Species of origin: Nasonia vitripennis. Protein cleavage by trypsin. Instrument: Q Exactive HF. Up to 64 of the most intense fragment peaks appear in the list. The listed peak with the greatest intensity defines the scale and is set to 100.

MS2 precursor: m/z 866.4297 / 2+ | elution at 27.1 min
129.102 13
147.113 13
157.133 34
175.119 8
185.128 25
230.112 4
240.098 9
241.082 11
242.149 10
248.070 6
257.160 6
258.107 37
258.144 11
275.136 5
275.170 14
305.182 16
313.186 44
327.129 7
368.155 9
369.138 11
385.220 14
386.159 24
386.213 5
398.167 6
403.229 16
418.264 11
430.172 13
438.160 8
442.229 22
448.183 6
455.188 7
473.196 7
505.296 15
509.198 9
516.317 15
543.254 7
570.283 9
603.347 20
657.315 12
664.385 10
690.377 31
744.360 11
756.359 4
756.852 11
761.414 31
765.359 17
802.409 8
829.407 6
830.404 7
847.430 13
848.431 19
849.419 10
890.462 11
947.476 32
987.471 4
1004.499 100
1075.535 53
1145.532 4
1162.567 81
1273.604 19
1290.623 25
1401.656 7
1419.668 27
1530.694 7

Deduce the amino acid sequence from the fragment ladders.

The precursor ion at m/z 866.4297 carries charge 2+, so its neutral mass is 1730.845 Da.

y series, reading in from the C-terminus, initial value water plus a proton (19.018):
y1 147.113: +128.095 = K
y2 275.170: +128.057 = Q
y3 403.229: +128.059 = Q
y4 516.317: +113.088 = L/I
y5 603.347: +87.030 = S
y6 690.377: +87.030 = S
y7 761.414: +71.037 = A
y8 890.462: +129.048 = E
y9 947.476: +57.014 = G
y10 1004.499: +57.023 = G
y11 1075.535: +71.036 = A
y12 1162.567: +87.032 = S
y13 1290.623: +128.056 = Q
y14 1419.668: +129.045 = E
Last y -> MH+ (whole peptide): 312.18 = a gap consistent with R + R

Reading from the N-terminal end, the b series starts at a proton (1.007):
b2 185.128: +184.121 = a gap that fits A + L/I (order open)
b3 313.186: +128.058 = Q
b4 442.229: +129.043 = E
b5 570.283: +128.054 = Q
b6 657.315: +87.032 = S

Reading, N- to C-terminus: {184.121}QEQSAGGEASSLQQK (unresolved stretches are given as masses). I and L are not distinguished.

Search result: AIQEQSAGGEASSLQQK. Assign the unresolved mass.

AI weighs 184.121, for the gap of 184.121.
Calculated mass 1730.844 Da; observed 1730.845 Da.

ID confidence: secure, 99%
What each peak is: 129.102 y1-H2O; 147.113 y1; 157.133 a2; 185.128 b2; 230.112 int QE-CO; 240.098 int QE-H2O; 242.149 int IQ; 257.160 y2-H2O; 258.107 int QE; 258.144 y2-NH3; 275.170 y2; 313.186 b3; 385.220 y3-H2O; 403.229 y3; 442.229 b4; 473.196 int QEQS; 516.317 y4; 570.283 b5; 603.347 y5; 657.315 b6; 690.377 y6; 761.414 y7; 765.359 y15-H2O^2+; 890.462 y8; 947.476 y9; 987.471 y10-NH3; 1004.499 y10; 1075.535 y11; 1145.532 y12-NH3; 1162.567 y12; 1273.604 y13-NH3; 1290.623 y13; 1401.656 y14-H2O; 1419.668 y14; 1530.694 y15-NH3